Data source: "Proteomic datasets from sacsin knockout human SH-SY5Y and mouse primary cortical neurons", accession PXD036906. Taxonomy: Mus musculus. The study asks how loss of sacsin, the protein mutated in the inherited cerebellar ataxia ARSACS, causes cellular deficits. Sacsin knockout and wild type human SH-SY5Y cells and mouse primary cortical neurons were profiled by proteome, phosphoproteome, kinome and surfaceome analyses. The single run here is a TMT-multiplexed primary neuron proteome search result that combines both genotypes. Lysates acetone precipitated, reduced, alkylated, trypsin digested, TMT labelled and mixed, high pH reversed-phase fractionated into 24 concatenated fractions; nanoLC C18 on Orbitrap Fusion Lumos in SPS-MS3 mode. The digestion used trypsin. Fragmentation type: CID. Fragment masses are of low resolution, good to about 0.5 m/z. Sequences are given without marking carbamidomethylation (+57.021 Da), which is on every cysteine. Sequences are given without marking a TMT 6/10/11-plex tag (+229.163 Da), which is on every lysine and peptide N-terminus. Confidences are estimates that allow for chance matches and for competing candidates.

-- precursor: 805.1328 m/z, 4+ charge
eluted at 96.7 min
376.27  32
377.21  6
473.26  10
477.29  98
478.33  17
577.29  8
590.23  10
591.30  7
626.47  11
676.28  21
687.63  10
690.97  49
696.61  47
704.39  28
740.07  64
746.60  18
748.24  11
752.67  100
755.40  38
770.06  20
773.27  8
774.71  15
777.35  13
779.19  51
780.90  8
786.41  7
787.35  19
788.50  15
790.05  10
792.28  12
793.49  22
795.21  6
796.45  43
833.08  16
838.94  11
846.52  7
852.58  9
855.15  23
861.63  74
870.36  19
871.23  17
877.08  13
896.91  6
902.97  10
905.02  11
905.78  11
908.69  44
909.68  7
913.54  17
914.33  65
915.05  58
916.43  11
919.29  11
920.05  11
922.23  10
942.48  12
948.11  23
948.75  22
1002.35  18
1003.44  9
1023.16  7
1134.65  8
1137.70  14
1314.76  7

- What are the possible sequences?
  DVM[Oxidation]SDETNNEETESPSQEFVNITK
Reliability: high
Lower-ranked matches: nothing close

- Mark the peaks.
  y1	376.27
y1 M+1	377.21
y2	477.29
y2 M+1	478.33
y3	590.23
b10++	690.97
y10++	696.61
y4	704.39
y11++	740.07
b11++	755.40
y5-NH3	786.41
b5	793.49
y13++	855.15
b13-H2O++	861.63
b13++	870.36
b14-H2O++	905.02
b14++	914.33
b6	922.23
b18++	1134.65

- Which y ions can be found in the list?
  y1, y2, y3, y4, y10, y11 and y13.

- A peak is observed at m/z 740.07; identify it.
  Ion y11++ is the peak at m/z 740.07: the last 11 residues (SPSQEFVNITK), charge 2+.

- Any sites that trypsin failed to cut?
  No missed cleavages.